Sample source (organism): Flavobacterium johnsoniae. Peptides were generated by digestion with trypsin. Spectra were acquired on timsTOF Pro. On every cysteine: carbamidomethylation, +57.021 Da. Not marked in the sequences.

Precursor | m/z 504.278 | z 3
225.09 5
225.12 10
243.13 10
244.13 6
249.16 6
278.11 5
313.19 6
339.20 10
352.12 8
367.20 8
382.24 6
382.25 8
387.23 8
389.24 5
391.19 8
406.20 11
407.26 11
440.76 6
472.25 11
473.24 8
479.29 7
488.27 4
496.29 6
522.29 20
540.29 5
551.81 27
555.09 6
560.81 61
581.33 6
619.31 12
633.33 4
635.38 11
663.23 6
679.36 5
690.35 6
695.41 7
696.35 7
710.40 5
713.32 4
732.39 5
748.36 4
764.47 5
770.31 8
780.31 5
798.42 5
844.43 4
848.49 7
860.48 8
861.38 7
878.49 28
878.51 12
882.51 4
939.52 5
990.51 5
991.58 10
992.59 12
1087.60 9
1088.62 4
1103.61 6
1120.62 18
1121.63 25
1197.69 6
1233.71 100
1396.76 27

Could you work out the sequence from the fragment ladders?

The precursor is at m/z 504.278, its charge is 3+, and its neutral mass is 1509.812 Da.

We read the y series from the C-terminus, starting from water plus a proton (19.018):
y? 407.26: +388.24 = an unassigned stretch
y? 522.29: +115.03 = D
y? 635.38: +113.09 = L/I
y? 878.49: +243.11 = possibly D + K, or G + W
y? 991.58: +113.09 = L/I
y? 1120.62: +129.04 = maybe E
y? 1233.71: +113.09 = L/I
y? 1396.76: +163.05 = Y
Last y -> MH+ (whole peptide): 114.06 = maybe N, or G + G

The b ladder begins at 1.007 (a proton) and is read from the N-terminus:
b? 278.11: +277.10 = possibly N + Y
b? 633.33: +355.22 = an unassigned stretch
b? 748.36: +115.03 = D

Joining the ladders at b 748.36 and y 635.38: 128.09 = K

These steps get as far as [114.06 Da]YL[129.04 Da]LDKLD[388.24 Da], leaving the gaps open. Leu and Ile weigh the same, so both are written L.

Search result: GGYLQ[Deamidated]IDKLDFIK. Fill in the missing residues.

114.06: GG, 114.043 by calculation
129.04: Q[Deamidated], 129.043 by calculation
388.24: FIK, 388.247 by calculation
Calculated mass 1509.808 Da; observed 1509.812 Da.

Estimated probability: 0.99
Annotation: 243.13 is internal LQ[Deamidated] | 278.11 is b3 | 382.24 is y6^2 | 407.26 is y3 | 496.29 is y8^2 | 522.29 is y4 | 551.81 is y9-H2O^2 | 560.81 is y9^2 | 633.33 is b6 | 635.38 is y5 | 748.36 is b7 | 860.48 is y7-H2O | 878.49 is y7 | 991.58 is y8 | 1103.61 is y9-NH3 | 1120.62 is y9 | 1121.63 is y9 iso1 | 1233.71 is y10 | 1396.76 is y11